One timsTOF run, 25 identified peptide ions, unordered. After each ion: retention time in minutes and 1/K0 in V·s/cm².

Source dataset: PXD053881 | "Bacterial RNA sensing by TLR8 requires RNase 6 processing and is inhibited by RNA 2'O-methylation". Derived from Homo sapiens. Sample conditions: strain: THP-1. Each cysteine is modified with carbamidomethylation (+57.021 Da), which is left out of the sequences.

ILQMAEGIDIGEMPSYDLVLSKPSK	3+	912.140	84.1	0.975
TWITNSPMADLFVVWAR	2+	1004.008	95.1	1.192
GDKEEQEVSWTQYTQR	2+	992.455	39.1	1.128
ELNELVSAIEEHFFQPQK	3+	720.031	90.7	0.938
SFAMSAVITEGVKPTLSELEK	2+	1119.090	80.6	1.352
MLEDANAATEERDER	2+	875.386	16.4	1.134
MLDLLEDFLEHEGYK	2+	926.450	89.9	1.164
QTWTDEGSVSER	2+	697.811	21.9	0.958
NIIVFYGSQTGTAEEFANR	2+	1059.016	71.2	1.177
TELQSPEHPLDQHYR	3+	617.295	22.0	0.874
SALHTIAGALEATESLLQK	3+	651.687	86.2	0.852
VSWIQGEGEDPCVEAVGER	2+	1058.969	60.6	1.181
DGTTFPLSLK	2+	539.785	64.2	0.853
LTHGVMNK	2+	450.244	9.2	0.809
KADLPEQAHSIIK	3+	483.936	23.7	0.801
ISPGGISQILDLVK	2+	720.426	87.2	1.022
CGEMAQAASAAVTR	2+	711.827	27.9	0.976
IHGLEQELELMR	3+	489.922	61.6	0.771
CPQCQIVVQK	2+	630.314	16.5	0.942
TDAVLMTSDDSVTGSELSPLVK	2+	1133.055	74.5	1.234
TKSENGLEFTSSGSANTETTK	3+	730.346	20.1	0.888
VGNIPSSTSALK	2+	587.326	26.6	0.892
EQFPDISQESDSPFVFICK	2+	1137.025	85.1	1.241
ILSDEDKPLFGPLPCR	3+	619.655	62.8	0.823
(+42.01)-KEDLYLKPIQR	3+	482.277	33.8	0.797